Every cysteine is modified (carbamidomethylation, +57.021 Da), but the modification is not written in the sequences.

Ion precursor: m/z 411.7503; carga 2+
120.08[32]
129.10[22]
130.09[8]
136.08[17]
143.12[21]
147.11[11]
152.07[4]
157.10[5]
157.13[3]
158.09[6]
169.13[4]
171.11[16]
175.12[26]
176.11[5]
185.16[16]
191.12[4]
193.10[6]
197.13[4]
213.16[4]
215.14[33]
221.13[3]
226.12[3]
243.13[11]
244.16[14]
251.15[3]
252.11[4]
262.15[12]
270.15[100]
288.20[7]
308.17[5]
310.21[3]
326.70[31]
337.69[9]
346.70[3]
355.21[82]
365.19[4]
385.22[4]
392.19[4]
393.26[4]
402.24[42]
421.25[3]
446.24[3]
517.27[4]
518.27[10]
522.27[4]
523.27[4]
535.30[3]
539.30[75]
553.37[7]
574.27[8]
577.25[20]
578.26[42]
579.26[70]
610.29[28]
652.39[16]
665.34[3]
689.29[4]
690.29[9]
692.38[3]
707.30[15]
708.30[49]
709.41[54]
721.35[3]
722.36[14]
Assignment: LGLHNIR
Conf.: 80%
Not ruled out: LGLHNLR (20%)
Neutral mass: 821.486 Da
Peak labels under the best match: y4 2+ (270.15), y6 2+ (355.21), y4 (539.30), y6 (709.41), y3 (402.24), y5 2+ (326.70), y1 (175.12), a2 (143.12), b2 (171.11), y5 (652.39), b5-NH3 (518.27), y2 (288.20), y1-NH3 (158.09), int GLH (308.17), y3-NH3 (385.22), y4-NH3 (522.27), int HN (252.11), a4 (393.26), y6-NH3 2+ (346.70), int LH (251.15), b5 (535.30), y6-NH3 (692.38), b4 (421.25)

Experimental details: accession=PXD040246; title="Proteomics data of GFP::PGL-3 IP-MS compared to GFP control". Taxonomy: Caenorhabditis elegans. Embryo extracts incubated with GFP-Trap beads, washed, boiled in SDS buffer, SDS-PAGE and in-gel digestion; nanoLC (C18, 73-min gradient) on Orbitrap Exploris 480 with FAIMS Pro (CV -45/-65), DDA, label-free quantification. The sample: material: embryos; treatment: heat stress (26 °C); extract: GFP-Trap immunoprecipitation. The enzyme used for digestion was trypsin. Peptides were fragmented with HCD and the spectra were recorded on Orbitrap Exploris 480.